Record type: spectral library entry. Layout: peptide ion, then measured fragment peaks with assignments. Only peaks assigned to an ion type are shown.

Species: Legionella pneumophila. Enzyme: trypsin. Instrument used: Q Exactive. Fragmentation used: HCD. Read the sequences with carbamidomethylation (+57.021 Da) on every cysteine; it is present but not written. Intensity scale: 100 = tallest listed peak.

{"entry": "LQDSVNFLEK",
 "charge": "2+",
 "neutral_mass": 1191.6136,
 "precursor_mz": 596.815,
 "peak_list": [[120.081, 23, "imm(F)"], [147.113, 13, "y1"], [225.123, 27, "b2-NH3"], [242.150, 43, "b2"], [276.155, 11, "y2"], [357.177, 10, "b3"], [389.239, 16, "y3"], [531.267, 19, "y9-H2O^2"], [536.308, 15, "y4"], [650.351, 29, "y5"], [749.419, 10, "y6"], [836.452, 28, "y7"], [951.479, 100, "y8"], [1062.510, 23, "y9-NH3"]]}
Chance of being right: 0.99

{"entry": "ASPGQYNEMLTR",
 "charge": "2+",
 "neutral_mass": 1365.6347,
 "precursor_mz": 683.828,
 "peak_list": [[175.119, 18, "y1"], [283.140, 34, "internal PGQ"], [520.292, 17, "y4"], [596.277, 15, "y10-NH3^2"], [604.791, 100, "y10^2"], [763.377, 30, "y6"], [926.441, 45, "y7"], [1111.521, 38, "y9"], [1208.574, 13, "y10"]]}
Chance of being right: 0.99

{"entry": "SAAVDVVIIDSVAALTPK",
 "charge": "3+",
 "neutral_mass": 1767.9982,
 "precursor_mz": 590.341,
 "peak_list": [[129.102, 35, "y1-H2O"], [131.082, 69, "a2"], [143.118, 94, "internal AV-CO"], [147.113, 33, "y1"], [159.076, 65, "b2"], [171.113, 44, "internal AV"], [201.123, 48, "internal ID-CO"], [215.103, 15, "internal VD"], [229.118, 31, "internal ID"], [230.114, 66, "b3"], [244.166, 82, "y2"], [286.139, 76, "internal AVD"], [314.171, 40, "internal VDV"], [329.181, 18, "b4"], [345.213, 81, "y3"], [426.198, 34, "b5-H2O"], [444.209, 51, "b5"], [525.266, 36, "b6-H2O"], [529.335, 16, "y5"], [543.277, 63, "b6"], [600.373, 100, "y6"], [755.431, 18, "b8"], [786.472, 38, "y8"], [901.499, 59, "y9"], [1014.585, 37, "y10"]]}
Chance of being right: 0.99

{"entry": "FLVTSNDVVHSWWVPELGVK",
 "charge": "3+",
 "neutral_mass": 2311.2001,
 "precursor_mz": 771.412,
 "peak_list": [[110.072, 8, "imm(H)"], [120.081, 87, "imm(F)"], [129.102, 14, "y1-H2O"], [143.118, 8, "internal LG-CO"], [147.113, 14, "y1"], [159.092, 13, "imm(W)"], [171.113, 9, "internal LG"], [173.129, 9, "internal VT-CO"], [201.124, 12, "internal VT"], [233.165, 100, "a2"], [261.160, 74, "b2"], [303.203, 11, "y3"], [416.287, 13, "y4"], [642.383, 54, "y6"], [741.451, 9, "y7"], [927.530, 9, "y8"], [976.998, 20, "y17^2"], [1026.531, 13, "y18^2"], [1200.643, 14, "y10"], [1337.702, 12, "y11"]]}
Chance of being right: 0.99

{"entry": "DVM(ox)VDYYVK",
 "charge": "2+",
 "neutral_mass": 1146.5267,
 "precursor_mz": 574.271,
 "peak_list": [[129.102, 15, "y1-H2O"], [130.086, 11, "y1-NH3"], [136.076, 11, "imm(Y)"], [147.113, 22, "y1"], [187.108, 100, "a2"], [215.103, 23, "b2"], [219.116, 9, "internal VM(ox)-CO"], [229.155, 17, "y2-NH3"], [246.181, 12, "y2"], [247.111, 6, "internal VM(ox)"], [298.140, 5, "b3-CH4SO"], [362.138, 21, "b3"], [378.166, 4, "internal VDY"], [409.245, 9, "y3"], [442.161, 7, "internal DYY"], [525.201, 6, "internal M(ox)VDY"], [541.230, 6, "internal VDYY"], [542.272, 5, "p-CH4SO^2"], [572.308, 14, "y4"], [687.335, 20, "y5"], [786.404, 26, "y6"], [869.441, 23, "y7-CH4SO"], [933.439, 23, "y7"]]}
Chance of being right: 0.99

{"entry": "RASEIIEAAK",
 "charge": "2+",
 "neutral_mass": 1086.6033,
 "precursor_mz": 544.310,
 "peak_list": [[102.055, 19, "imm(E)"], [129.102, 80, "y1-H2O"], [130.086, 53, "y1-NH3"], [147.113, 100, "y1"], [200.139, 16, "y2-H2O"], [201.123, 9, "y2-NH3"], [218.150, 64, "y2"], [289.187, 32, "y3"], [335.698, 8, "b6^2"], [400.219, 17, "b7^2"], [418.230, 9, "y4"], [444.220, 10, "b4"], [535.796, 9, "p-NH3^2"], [557.304, 32, "b5"], [642.394, 9, "a6"], [652.378, 19, "b6-H2O"], [670.389, 33, "b6"], [771.436, 10, "a7"], [799.431, 71, "b7"], [842.473, 14, "a8"], [870.468, 48, "b8"], [913.511, 25, "a9"], [941.505, 47, "b9"]]}
Chance of being right: 0.99